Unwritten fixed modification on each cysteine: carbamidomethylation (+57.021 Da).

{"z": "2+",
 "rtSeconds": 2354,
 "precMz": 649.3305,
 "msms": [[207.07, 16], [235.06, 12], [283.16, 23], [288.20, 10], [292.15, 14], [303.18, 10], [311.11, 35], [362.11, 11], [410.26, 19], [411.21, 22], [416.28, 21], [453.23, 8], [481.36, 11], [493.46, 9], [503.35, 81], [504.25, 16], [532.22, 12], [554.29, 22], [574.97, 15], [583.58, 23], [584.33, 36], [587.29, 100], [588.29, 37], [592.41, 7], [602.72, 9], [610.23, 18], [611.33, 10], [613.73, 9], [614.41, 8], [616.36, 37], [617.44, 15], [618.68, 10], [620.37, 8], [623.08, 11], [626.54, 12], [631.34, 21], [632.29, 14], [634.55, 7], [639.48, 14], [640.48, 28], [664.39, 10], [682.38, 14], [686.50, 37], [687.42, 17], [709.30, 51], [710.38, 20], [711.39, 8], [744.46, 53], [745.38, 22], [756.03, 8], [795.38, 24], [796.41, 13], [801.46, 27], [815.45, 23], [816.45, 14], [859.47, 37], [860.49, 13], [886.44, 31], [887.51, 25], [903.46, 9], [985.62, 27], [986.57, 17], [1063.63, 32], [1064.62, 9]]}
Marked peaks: 503.35: y4; 744.46: y7; 616.36: y5; 859.47: y8; 1063.63: y10; 640.48: precursor-H2O(2+); 795.38: b8; 411.21: a4; 745.38: y7 13C; 554.29: b5; 416.28: y3; 687.42: y6; 207.07: a2; 504.25: y4 13C; 617.44: y5 13C; 682.38: b7; 292.15: b3; 860.49: y8 13C; 796.41: b8 13C; 235.06: b2; 303.18: y2; 1064.62: y10 13C
Candidates, best first:
1. AYGFDGAISIQR - 0.99
Formula: C58H88N16O18; Explained intensity: 39%; From protein: Uncharacterized protein (Tb09.211.1880, Q38DW6); Taxon: Trypanosoma brucei; Observed mass: 1296.646 Da; Order taken from the database: A1-Y2, Q11-R12

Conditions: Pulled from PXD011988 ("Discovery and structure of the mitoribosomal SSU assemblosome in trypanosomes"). The biological source of the sample is Trypanosoma brucei brucei TREU927. Experimental condition: strain: TREU927; material: affinity-purified mitoribosomal small subunit assembly intermediate. Digestion of the proteins employed trypsin. Mass spectrometer: LTQ Orbitrap Elite. Fragment m/z values are accurate only to about 0.5.